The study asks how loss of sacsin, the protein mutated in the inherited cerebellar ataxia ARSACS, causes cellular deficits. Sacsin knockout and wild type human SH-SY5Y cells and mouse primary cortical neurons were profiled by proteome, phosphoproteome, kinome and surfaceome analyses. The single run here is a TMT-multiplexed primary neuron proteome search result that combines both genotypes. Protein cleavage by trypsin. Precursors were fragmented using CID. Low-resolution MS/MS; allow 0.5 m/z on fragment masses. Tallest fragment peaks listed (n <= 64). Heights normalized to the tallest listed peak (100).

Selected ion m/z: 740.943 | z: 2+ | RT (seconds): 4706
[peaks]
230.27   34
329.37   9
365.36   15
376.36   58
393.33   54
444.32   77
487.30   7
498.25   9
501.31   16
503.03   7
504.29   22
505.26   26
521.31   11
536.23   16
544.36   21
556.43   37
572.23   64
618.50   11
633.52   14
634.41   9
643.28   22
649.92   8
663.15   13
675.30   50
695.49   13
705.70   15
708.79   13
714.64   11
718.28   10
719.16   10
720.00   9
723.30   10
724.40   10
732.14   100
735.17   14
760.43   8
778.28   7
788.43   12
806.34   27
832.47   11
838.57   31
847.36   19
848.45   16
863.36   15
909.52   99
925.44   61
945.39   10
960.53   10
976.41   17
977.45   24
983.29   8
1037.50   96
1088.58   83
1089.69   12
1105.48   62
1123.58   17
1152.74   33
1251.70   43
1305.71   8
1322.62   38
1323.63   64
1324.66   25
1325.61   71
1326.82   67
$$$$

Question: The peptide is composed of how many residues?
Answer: Peptide length = 8 residues.

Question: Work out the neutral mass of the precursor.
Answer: Applying (m/z − 1.00728) × 2 yields 1479.871 Da.

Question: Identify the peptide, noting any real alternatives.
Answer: (tmt)-YQLTLEQK(tmt) - firm, 99%

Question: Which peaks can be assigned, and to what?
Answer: 732.14: parent-H2O(2+), 1088.58: y7, 1105.48: b7, 376.36: y1, 393.33: b1, 977.45: b6, 504.29: y2 or b2-NH3, 847.36: y5, 735.17: b4, 633.52: y3, 1089.69: y7 isotope, 521.31: b2, 960.53: y6, 718.28: b4-NH3, 487.30: y2-NH3, 503.03: b2-H2O

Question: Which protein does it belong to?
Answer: RUN domain-containing protein 3B (Rundc3b, Q6PDC0), residues 260 to 267.

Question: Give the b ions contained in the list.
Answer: b1, b2, b4, b6 and b7.